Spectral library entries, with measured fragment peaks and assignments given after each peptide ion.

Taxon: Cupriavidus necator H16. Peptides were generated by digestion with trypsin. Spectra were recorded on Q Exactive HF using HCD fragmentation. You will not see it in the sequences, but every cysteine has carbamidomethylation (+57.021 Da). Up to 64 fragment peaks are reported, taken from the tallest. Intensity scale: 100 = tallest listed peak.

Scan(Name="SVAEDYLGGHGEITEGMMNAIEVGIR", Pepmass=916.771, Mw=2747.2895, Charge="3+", data={197.129: 12, 201.087: (19, "AE internal"), 226.118: 19, 258.145: (25, "b3"), 288.119: (16, "TEG internal"), 316.114: (17, "AED internal"), 345.224: (38, "y3"), 444.293: (38, "y4"), 474.268: 11, 500.234: 13, 573.336: (67, "y5"), 658.389: 10, 686.419: (68, "y6"), 757.456: (51, "y7"), 808.364: (15, "b16 2+"), 811.097: 13, 814.479: 13, 866.459: 10, 866.960: 21, 869.486: 12, 871.500: (100, "y8"), 907.489: 10, 947.516: 10, 985.977: (13, "y19 2+"), 1002.541: (85, "y9"), 1014.461: 34, 1029.429: 15, 1032.443: 16, 1042.518: (16, "y20 2+"), 1045.574: 10, 1046.576: 19, 1049.569: 12, 1054.054: 15, 1059.565: 17, 1060.566: 21, 1076.572: 22, 1078.057: 10, 1116.583: 74, 1117.586: 93, 1124.042: (18, "y21 2+"), 1133.579: (24, "y10"), 1142.514: 25, 1173.568: (14, "y11-NH3"), 1181.563: (18, "y22 2+"), 1190.602: (62, "y11"), 1215.521: (30, "b12"), 1216.144: 12, 1229.667: 21, 1230.671: 33, 1232.683: 24, 1241.594: 10, 1273.094: (17, "y24-NH3 2+"), 1281.600: (36, "y24 2+"), 1319.644: (23, "y12"), 1328.611: (36, "b13"), 1389.699: 21, 1390.703: 51, 1420.692: (27, "y13"), 1429.628: 11, 1533.799: 14, 1615.723: (18, "b16"), 1635.853: 12, 1719.840: (15, "y16"), 1746.765: (13, "b17")})
ID confidence: near certain, 99%

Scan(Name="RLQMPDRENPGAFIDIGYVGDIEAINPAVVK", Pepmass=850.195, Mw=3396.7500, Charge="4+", data={235.143: 3, 243.134: (5, "IE internal"), 246.181: (12, "y2"), 268.166: (5, "PAV internal"), 272.124: (11, "VGD internal"), 283.140: (4, "NPA internal"), 286.139: (4, "DIG internal"), 330.166: 4, 345.249: (5, "y3"), 357.213: 3, 367.235: (3, "PAVV internal"), 382.209: (4, "NPAV internal"), 387.187: 3, 415.182: (3, "GDIE internal"), 435.189: (3, "YVGD internal"), 443.250: 14, 486.222: 3, 513.339: (26, "y5"), 528.339: 3, 556.332: 3, 570.782: (6, "b9 2+"), 599.343: 4, 613.355: 4, 627.382: (27, "y6"), 637.657: (4, "b17 3+"), 647.820: (3, "b11 2+"), 662.335: 4, 683.338: (12, "b12 2+"), 712.424: 6, 740.466: (29, "y7"), 741.376: (5, "b6"), 756.872: (15, "b13 2+"), 761.405: 4, 799.412: 3, 811.503: (34, "y8"), 813.417: (15, "b14 2+"), 870.928: (76, "b15 2+"), 876.430: 15, 922.533: (4, "y9-H2O"), 927.470: (22, "b16 2+"), 940.546: (55, "y9"), 947.477: 4, 955.981: (100, "b17 2+"), 989.515: 30, 1023.515: 20, 1028.507: (3, "b18-H2O 2+"), 1037.512: (83, "b18 2+"), 1053.630: (10, "y10"), 1073.047: 8, 1087.045: (17, "b19 2+"), 1088.578: 11, 1115.557: (6, "b20 2+"), 1145.604: 37, 1168.658: (10, "y11"), 1173.071: (61, "b21 2+"), 1225.678: (41, "y12"), 1229.607: (4, "b22 2+"), 1258.691: 6, 1294.135: (4, "b23 2+"), 1324.745: (6, "y13"), 1329.652: (6, "b24 2+"), 1373.719: 5, 1443.213: (3, "b26 2+"), 1474.764: 21})
ID confidence: near certain, 99%

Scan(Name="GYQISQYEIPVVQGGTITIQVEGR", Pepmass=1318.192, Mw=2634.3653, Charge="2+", data={193.097: (2, "a2"), 211.438: 1, 216.098: (2, "SQ internal"), 221.092: (2, "b2"), 232.141: (4, "y2"), 242.150: (1, "QI internal"), 292.129: (1, "YQ internal"), 293.113: (1, "YE internal"), 329.181: (1, "QIS internal"), 349.151: (14, "b3"), 361.183: (3, "y3"), 406.197: (1, "YEI internal"), 417.214: 2, 418.172: 1, 421.171: (1, "QYE internal"), 460.250: (3, "y4"), 462.235: (6, "b4"), 490.193: 1, 492.245: (1, "YQIS internal"), 508.204: (3, "SQYE internal"), 529.205: 1, 531.256: (1, "b5-H2O"), 549.267: (3, "b5"), 588.310: (7, "y5"), 603.276: 2, 621.287: 3, 659.312: (2, "b6-H2O"), 660.298: (2, "b6-NH3"), 677.324: (2, "b6"), 701.394: (3, "y6"), 754.347: 1, 777.437: (1, "y15 2+"), 802.441: (8, "y7"), 822.380: (2, "b7-H2O"), 823.364: (2, "b7-NH3"), 840.391: (5, "b7"), 841.384: 3, 856.349: 1, 915.525: (2, "y8"), 941.431: (1, "a8"), 951.420: (4, "b8-H2O"), 969.432: (10, "b8"), 1016.579: (1, "y9"), 1054.519: (1, "a9"), 1064.506: (3, "b9-H2O"), 1065.498: (4, "b9-NH3"), 1073.596: (3, "y10"), 1082.515: (8, "b9"), 1130.618: (11, "y11"), 1218.590: 1, 1241.655: (2, "y12-NH3"), 1258.676: (12, "y12"), 1278.633: (1, "b11"), 1357.745: (10, "y13"), 1456.813: (2, "y14"), 1535.856: (2, "y15-H2O"), 1536.845: (3, "y15-NH3"), 1553.866: (100, "y15"), 1666.951: (13, "y16"), 1795.992: (10, "y17"), 1959.057: (9, "y18"), 2087.118: (2, "y19"), 2174.149: (5, "y20")})
ID confidence: near certain, 99%

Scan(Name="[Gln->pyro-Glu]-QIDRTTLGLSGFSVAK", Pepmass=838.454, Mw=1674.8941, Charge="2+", data={120.081: (70, "immonium F"), 124.039: 15, 129.102: (74, "y1-H2O"), 130.086: (31, "y1-NH3"), 136.076: 16, 147.113: (73, "y1"), 175.119: 16, 188.038: 11, 197.129: (11, "a2"), 199.181: 23, 200.140: (16, "y2-H2O"), 201.124: (11, "y2-NH3"), 205.064: 23, 215.139: (12, "TL internal"), 218.150: (100, "y2"), 226.119: 11, 227.175: 18, 262.085: 25, 274.119: (14, "SGF-H2O internal"), 284.197: (23, "LGL internal"), 292.130: (11, "SGF internal"), 317.219: (24, "y3"), 355.271: 10, 361.152: 36, 400.231: 17, 404.250: (34, "y4"), 491.271: (10, "b9 2+"), 554.293: (14, "b11-H2O 2+"), 653.325: 12, 668.884: (36, "y13 2+"), 680.347: (13, "b13 2+"), 695.374: (20, "y7"), 698.347: (12, "b6"), 747.382: 14, 811.432: (35, "b7"), 829.449: (28, "parent-H2O 2+"), 829.952: (31, "parent-H2O 2+ 13C"), 865.478: (15, "y9"), 868.454: (28, "b8"), 973.001: 12, 981.537: (61, "b9"), 986.999: 12, 1015.511: 17, 1019.002: 12, 1047.504: 13, 1066.041: 20, 1068.568: (31, "b10"), 1077.042: 72, 1098.534: 13, 1123.075: 16, 1125.590: (49, "b11"), 1180.658: (10, "y12"), 1244.666: (12, "a12"), 1272.663: (27, "b12"), 1306.643: 16, 1327.679: 59, 1331.701: (11, "a13"), 1341.678: (35, "b13-H2O"), 1359.691: (58, "b13"), 1430.766: (37, "a14"), 1458.767: (51, "b14"), 1501.803: (14, "a15"), 1529.796: (46, "b15"), 1548.807: 13})
ID confidence: near certain, 99%